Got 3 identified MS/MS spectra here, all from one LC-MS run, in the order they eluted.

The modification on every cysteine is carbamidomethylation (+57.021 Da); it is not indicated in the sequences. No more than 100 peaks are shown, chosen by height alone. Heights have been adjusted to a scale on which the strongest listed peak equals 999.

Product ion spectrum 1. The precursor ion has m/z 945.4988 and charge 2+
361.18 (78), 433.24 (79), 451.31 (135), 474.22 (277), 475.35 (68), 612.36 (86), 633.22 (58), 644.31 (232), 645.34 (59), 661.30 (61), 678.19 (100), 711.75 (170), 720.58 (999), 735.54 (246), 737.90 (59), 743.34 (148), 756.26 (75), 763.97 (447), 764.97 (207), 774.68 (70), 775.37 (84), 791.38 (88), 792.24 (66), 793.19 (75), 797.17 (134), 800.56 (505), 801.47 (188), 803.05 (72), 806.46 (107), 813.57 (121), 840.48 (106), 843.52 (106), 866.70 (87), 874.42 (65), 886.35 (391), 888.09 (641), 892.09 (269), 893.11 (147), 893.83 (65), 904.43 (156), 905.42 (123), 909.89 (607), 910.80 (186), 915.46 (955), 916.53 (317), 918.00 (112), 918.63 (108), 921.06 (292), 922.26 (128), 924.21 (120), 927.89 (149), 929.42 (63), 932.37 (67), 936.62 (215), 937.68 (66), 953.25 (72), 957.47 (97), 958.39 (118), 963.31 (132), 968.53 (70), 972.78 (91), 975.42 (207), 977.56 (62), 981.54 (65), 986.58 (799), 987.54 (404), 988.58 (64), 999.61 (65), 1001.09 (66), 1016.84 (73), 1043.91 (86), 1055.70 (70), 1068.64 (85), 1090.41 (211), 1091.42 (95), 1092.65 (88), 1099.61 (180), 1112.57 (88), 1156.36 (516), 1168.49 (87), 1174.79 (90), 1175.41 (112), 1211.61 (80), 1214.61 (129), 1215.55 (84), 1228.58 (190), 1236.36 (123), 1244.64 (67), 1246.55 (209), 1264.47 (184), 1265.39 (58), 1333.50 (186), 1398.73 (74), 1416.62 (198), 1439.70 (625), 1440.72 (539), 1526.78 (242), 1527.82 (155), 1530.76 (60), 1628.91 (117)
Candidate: YTVSPQDIAN[Deamidated]GVGILVDK
Match probability: 0.99
Peak labels: 361.18 y3, 433.24 b4-H2O, 451.31 b4, 474.22 y4, 475.35 y4 isotope, 644.31 y6, 645.34 y6 isotope, 720.58 y14(2+), 743.34 y7, 763.97 y15(2+), 791.38 b7, 800.56 y8, 801.47 y8 isotope, 813.57 y16(2+), 886.35 b8-H2O, 904.43 b8, 915.46 y9, 916.53 y9 isotope, 936.62 parent-H2O(2+), 957.47 b9-H2O, 958.39 b9-NH3, 968.53 y10-H2O, 975.42 b9, 986.58 y10, 987.54 y10 isotope, 1090.41 b10, 1091.42 b10 isotope, 1099.61 y11, 1214.61 y12, 1215.55 y12 isotope, 1228.58 b12-H2O, 1246.55 b12, 1398.73 b14-H2O, 1416.62 b14, 1439.70 y14, 1440.72 y14 isotope, 1526.78 y15, 1527.82 y15 isotope, 1628.91 b16

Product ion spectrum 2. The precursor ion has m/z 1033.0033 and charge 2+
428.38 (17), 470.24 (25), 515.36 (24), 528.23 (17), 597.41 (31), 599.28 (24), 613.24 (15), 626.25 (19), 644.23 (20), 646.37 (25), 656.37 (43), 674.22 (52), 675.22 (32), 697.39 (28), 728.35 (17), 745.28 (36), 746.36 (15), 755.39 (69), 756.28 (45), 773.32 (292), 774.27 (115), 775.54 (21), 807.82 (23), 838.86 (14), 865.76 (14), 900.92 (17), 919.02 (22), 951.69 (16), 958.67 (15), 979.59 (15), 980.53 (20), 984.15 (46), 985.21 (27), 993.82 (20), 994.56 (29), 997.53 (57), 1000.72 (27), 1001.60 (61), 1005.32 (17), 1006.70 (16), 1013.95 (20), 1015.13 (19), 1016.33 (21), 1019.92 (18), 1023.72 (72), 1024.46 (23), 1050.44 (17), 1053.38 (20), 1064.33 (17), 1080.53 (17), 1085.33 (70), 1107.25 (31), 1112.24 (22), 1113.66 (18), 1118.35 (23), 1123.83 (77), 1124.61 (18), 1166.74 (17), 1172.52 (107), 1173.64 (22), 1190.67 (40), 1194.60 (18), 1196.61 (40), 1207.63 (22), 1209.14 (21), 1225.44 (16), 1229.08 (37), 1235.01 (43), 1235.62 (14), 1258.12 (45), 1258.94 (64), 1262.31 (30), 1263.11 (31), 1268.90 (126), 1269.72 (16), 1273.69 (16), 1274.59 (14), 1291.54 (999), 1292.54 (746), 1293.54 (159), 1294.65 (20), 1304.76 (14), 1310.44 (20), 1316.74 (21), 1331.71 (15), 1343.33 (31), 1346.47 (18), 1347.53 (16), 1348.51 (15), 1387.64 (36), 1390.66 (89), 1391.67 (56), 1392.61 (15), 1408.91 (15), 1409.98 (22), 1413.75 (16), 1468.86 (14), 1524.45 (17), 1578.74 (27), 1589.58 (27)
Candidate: AGVEEGMVPGGGSAFIETLDK selected as M+1
Match probability: 0.90
Peak labels: 674.22 b7, 745.28 a8, 755.39 b8-H2O, 773.32 b8, 774.27 b8 isotope, 919.02 y18(2+), 1291.54 y13, 1292.54 y13 isotope, 1390.66 y14, 1391.67 y14 isotope, 1578.74 y16

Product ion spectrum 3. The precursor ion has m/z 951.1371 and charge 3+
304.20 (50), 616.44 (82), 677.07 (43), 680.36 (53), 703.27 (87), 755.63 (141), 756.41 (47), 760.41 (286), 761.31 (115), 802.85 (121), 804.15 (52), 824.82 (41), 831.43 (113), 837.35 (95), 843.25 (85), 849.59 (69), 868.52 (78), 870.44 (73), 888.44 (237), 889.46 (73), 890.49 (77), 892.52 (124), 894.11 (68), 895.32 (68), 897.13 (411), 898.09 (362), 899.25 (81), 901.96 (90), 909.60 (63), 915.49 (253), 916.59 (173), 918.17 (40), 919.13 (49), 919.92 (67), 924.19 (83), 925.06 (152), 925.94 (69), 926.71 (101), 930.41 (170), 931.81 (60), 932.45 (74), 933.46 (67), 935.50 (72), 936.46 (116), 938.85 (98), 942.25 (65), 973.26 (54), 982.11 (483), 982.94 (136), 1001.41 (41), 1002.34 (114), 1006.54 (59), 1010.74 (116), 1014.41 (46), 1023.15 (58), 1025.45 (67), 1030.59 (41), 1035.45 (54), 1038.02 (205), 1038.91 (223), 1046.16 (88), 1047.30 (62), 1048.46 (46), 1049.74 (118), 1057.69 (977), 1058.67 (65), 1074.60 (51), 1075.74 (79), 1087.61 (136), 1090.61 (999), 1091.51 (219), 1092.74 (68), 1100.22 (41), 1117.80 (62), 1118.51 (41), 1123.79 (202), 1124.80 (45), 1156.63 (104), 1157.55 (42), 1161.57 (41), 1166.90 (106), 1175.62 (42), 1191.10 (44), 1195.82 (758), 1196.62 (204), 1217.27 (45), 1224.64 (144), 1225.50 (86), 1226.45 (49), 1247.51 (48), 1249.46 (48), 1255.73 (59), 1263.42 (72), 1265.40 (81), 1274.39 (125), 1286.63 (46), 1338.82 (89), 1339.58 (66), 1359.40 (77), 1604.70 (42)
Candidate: LEVTSFSGGGIEAENLMNLGAGSNVVER selected as M+1
Match probability: 0.90
Peak labels: 304.20 y2, 616.44 y5, 703.27 y6, 760.41 y7, 761.31 y7 isotope, 802.85 b16(2+), 831.43 y8, 837.35 y16(2+), 868.52 b17(2+), 870.44 y9-H2O, 888.44 y9, 889.46 y9 isotope, 901.96 y17(2+), 935.50 b10, 982.11 b19(2+), 1010.74 b20(2+), 1030.59 b11-H2O, 1046.16 b21(2+), 1074.60 b22(2+), 1087.61 y22(2+), 1195.82 y24-H2O(2+), 1224.64 b25(2+), 1265.40 b26-H2O(2+), 1274.39 b26(2+), 1338.82 b27(2+), 1604.70 b16

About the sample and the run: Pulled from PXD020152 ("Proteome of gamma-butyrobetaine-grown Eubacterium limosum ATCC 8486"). Origin (species): Eubacterium limosum. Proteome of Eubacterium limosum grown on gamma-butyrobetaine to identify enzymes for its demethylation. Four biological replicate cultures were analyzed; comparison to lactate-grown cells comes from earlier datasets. Conditions of this sample: strain: ATCC 8486; genome: CP019962.1; material: cells; treatment: gamma-butyrobetaine as growth substrate; dose: 50 mM; medium: defined anaerobic low salt medium. Digestion enzyme: trypsin. The mass spectrometer was Orbitrap Fusion. Fragment tolerance: 0.5 m/z.